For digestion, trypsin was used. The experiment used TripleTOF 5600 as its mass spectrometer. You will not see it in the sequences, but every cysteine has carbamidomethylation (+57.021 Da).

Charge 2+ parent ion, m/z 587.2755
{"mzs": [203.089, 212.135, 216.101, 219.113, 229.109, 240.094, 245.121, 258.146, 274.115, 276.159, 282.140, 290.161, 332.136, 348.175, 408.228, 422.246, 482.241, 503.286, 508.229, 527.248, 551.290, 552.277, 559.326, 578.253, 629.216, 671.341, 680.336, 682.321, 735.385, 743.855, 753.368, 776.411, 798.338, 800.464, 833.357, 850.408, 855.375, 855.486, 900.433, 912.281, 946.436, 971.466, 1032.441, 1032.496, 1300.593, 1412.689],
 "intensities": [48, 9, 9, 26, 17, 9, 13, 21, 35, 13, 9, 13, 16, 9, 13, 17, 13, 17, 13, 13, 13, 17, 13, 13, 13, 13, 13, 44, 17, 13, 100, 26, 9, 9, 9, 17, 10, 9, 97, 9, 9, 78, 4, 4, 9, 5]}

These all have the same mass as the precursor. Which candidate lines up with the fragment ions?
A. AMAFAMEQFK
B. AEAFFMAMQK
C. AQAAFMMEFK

A; AMAFAMEQFK.

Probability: 0.99
Assigned peaks: 422.246 y3, 551.290 y4, 682.321 y5, 753.368 y6, 900.433 y7, 971.466 y8, 203.089 b2